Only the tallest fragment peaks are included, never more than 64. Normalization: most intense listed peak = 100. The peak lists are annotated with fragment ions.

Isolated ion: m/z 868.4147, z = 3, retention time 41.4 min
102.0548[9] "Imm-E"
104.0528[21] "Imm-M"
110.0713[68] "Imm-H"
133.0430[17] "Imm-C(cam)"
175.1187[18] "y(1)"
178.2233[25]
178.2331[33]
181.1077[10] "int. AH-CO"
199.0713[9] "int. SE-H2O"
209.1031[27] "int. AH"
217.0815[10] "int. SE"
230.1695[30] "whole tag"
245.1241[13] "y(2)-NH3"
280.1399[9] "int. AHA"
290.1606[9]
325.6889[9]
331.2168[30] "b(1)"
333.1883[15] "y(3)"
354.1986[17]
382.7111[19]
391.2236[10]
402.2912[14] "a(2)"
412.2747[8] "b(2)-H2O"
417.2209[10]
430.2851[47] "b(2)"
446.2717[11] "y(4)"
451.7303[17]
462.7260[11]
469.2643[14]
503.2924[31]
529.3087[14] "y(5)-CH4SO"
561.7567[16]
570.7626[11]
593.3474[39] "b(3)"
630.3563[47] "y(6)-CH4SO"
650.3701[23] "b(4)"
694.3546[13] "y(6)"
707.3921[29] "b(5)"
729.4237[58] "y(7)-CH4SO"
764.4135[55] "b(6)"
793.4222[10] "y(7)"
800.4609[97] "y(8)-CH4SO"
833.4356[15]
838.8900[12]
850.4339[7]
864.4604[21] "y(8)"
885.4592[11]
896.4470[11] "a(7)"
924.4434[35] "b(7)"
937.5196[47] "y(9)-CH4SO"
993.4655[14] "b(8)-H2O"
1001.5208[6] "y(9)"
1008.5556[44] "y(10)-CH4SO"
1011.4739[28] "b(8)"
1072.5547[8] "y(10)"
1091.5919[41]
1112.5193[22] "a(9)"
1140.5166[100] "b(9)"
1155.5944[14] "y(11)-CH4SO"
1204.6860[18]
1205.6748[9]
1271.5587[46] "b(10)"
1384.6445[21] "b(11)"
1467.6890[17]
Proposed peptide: (tmt)-TVYGGGC(cam)SEMLM(ox)AHAVTM(ox)LASR
P(correct): 0.98
Could also be: none in contention
PTMs: a TMT 6/10/11-plex tag on the N-terminus, carbamidomethylation on C7, oxidation on M12 and oxidation on M18 | Molecular formula: C105[13C]4H180N29[15N]O35S4 | Theoretical neutral mass: 2602.2215 Da | Cleavages seen: 19 of 21 | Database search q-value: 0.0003 | Source protein: T-complex protein 1 subunit beta (Cct2, Q5XIM9) | Protein positions: 406-427 | Order taken from the database: T17-M18, A20-S21

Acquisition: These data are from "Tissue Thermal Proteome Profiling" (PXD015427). Source organism: Rattus norvegicus. The sample was digested using trypsin. Setup: Q Exactive, HCD.